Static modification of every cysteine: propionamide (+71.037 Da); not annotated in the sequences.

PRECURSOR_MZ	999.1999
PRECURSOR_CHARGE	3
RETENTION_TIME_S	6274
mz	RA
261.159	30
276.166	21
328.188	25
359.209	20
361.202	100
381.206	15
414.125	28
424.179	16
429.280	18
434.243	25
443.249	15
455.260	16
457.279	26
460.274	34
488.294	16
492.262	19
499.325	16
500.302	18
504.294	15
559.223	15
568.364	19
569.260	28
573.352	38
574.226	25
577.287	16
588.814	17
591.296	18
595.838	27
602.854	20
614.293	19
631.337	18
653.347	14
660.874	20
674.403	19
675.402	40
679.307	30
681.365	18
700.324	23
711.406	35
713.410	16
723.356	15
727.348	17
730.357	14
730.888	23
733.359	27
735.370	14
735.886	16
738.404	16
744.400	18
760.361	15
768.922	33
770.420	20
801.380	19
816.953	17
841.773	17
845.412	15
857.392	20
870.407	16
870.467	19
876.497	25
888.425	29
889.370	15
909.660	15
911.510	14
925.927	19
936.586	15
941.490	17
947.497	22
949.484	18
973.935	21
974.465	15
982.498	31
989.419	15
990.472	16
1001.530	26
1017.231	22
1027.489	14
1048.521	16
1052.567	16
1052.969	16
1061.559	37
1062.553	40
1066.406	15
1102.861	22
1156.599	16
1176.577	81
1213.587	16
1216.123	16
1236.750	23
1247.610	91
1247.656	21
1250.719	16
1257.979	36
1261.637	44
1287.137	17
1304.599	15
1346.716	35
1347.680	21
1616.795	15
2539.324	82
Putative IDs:
1) FLPVPSAPVIDLAESLVADNCVTLVWR	fairly confident
Monoisotopic mass: 2994.5889 Da
Precursor error: -3.7 ppm
Share of listed intensity explained: 27%
Source protein: Fibronectin type III and SPRY domain-containing protein 1 (FSD1, Q9BTV5)
Species: Homo sapiens
Measured neutral mass: 2994.578 Da
Fragment assignments: b2 261.159, VID internal 328.188, y2 361.202, b4 457.279, y3 460.274, y4 573.352, y5 674.403, y7 947.497, y8 1061.559, y9 1176.577, y10 1247.610, y23-NH3²⁺ 1261.637, y23 2539.324

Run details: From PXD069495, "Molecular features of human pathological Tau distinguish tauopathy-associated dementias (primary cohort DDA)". The sample derives from Homo sapiens. Cleavage enzyme: trypsin. Acquisition was done on timsTOF Pro.